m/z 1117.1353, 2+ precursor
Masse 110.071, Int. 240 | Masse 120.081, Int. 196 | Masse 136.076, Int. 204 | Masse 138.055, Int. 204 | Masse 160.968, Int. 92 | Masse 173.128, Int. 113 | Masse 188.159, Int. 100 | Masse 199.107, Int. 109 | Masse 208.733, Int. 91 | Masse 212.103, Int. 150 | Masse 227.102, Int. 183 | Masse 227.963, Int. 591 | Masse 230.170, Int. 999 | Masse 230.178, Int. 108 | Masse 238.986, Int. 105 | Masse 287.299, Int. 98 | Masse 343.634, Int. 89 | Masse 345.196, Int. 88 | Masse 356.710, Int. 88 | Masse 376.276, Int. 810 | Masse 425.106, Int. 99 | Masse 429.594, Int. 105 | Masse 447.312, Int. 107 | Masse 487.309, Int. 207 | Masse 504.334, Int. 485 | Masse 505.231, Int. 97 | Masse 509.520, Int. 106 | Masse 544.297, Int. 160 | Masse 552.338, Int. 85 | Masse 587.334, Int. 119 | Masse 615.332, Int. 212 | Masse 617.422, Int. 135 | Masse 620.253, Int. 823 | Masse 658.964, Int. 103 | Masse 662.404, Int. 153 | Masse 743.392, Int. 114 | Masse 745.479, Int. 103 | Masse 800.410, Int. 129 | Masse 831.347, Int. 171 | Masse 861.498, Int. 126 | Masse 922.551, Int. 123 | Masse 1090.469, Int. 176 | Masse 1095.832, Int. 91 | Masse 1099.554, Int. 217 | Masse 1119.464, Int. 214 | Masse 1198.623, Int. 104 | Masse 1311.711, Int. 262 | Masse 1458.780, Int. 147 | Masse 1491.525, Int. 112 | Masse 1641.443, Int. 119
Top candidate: [TMT6plex]-ENAAQGLGEVIFLTNAK[TMT6plex] [99%]
Formula: C94[13C]8H167N23[15N]2O30; Monoisotopic mass: 2232.2520 Da; Precursor error: +1.8 ppm; Intensity explained: 39%; Source protein: Lethal (3) 80Fj, isoform A (l(3)80Fj, Q7PLL6); Protein's organism: Drosophila melanogaster; Precursor neutral mass: 2232.256 Da
Fragment ions: 376.276 [y1] | 447.312 [y2] | 662.404 [y4] | 922.551 [y6] | 544.297 [b3] | 615.332 [b4] | 743.392 [b5] | 800.410 [b6] | 1099.554 [b9] | 1198.623 [b10] | 1311.711 [b11] | 1458.780 [b12] | 587.334 [a4] | 120.081 [imm(F)] | 230.170 [whole tag]

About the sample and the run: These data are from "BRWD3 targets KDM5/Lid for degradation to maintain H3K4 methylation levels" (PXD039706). Sample source (organism): Drosophila melanogaster. The sample: material: embryos; time: 18-24 h after egg laying; extract: anti-HA immunoprecipitation; mixed conditions: BRWD3-HA IP and Oregon-R control IP, 3 replicates each. Cleavage enzyme: trypsin. How were the spectra acquired? On Orbitrap Fusion, using HCD.